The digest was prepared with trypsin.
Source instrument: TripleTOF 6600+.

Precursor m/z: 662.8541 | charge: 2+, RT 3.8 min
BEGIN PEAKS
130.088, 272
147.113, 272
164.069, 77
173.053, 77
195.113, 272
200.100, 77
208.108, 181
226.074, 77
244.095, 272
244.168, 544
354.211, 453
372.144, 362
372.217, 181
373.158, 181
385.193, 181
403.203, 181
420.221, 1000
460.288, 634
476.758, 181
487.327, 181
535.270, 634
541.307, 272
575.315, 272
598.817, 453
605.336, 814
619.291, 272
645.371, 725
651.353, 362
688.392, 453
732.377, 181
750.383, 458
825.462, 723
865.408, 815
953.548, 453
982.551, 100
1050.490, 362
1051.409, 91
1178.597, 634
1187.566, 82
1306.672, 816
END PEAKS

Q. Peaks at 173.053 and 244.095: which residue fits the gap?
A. The step is 71.042; alanine (A) has residue mass 71.037 and matches it.

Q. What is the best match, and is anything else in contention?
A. DGAQKHIDGGAKK [almost certain, 99%]

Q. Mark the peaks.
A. y1-17 130.088, y1 147.113, b2 173.053, internal AQ 200.100, b3 244.095, b4 372.144, y5 460.288, y10(2+) 541.307, y6 575.315, y12(2+) 605.336, b6-18 619.291, y7 688.392, b7-18 732.377, b7 750.383, y8 825.462, b8 865.408, y9 953.548, b11 1050.490, b12 1178.597